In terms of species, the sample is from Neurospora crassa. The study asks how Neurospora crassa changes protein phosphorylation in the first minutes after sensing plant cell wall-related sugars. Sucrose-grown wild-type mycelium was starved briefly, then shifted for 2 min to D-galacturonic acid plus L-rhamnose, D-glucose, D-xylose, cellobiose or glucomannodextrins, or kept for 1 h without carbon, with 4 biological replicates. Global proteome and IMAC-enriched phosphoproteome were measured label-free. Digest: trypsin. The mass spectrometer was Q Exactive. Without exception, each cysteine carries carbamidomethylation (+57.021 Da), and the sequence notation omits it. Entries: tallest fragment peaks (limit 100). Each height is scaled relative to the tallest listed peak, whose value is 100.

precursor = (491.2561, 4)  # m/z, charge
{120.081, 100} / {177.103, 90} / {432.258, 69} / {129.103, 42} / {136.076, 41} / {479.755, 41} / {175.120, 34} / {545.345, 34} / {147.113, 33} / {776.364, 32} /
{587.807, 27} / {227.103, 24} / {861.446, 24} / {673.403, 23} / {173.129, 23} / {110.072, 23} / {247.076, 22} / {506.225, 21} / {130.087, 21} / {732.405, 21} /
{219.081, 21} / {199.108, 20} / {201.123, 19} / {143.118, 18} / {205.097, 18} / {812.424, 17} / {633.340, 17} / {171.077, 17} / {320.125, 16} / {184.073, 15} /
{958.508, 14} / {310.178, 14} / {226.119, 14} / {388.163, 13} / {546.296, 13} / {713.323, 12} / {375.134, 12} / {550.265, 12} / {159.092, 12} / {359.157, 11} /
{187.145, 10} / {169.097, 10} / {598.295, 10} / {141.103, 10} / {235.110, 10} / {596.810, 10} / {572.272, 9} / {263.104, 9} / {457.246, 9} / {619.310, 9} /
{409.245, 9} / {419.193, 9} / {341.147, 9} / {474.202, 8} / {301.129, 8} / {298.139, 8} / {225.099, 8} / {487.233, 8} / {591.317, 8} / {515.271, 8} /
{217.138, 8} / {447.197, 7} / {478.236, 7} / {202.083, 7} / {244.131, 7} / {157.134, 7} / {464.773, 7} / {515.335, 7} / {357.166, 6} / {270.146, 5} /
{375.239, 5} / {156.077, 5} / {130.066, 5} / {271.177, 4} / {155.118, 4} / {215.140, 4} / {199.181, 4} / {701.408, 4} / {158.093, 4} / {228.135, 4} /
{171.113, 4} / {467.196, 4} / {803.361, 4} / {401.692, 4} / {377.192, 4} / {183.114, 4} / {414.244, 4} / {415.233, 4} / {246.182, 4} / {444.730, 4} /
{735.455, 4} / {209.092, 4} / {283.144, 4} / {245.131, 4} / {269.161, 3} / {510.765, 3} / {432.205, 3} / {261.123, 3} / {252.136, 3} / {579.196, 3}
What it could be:
* DKDFLNSIAPEVSHYVK - 99%
Mods: none; Chemical formula: C89H136N22O28; Monoisotopic mass: 1960.9894 Da; Bond coverage: 12 of 16; Protein: Molybdopterin binding domain-containing protein (NCU08824, Q7S8Z1); Residues: 259-275; Protein's organism: Neurospora crassa; Neutral mass: 1960.995 Da; Stretches of unproven order: D1-K2, N6-I8, S13-H14
Ions assigned: 147.113 (y1), 246.182 (y2), 409.245 (y3), 633.340 (y5), 732.405 (y6), 861.446 (y7), 958.508 (y8), 479.755 (y8^2), 515.271 (y9^2), 244.131 (b2), 359.157 (b3), 506.225 (b4), 619.310 (b5), 129.103 (y1-18), 130.087 (y1-17), 226.119 (b2-18), 227.103 (b2-17), 341.147 (b3-18), 171.077 (b3-18^2), 803.361 (b7-17), 401.692 (b7-18^2), 591.317 (a5), 298.139 (int(APE)), 388.163 (int(SHY)), 487.233 (int(VSHY)), 550.265 (int(PEVSH)), 713.323 (int(PEVSHY)), 110.072 (imm. H), 120.081 (imm. F), 136.076 (imm. Y)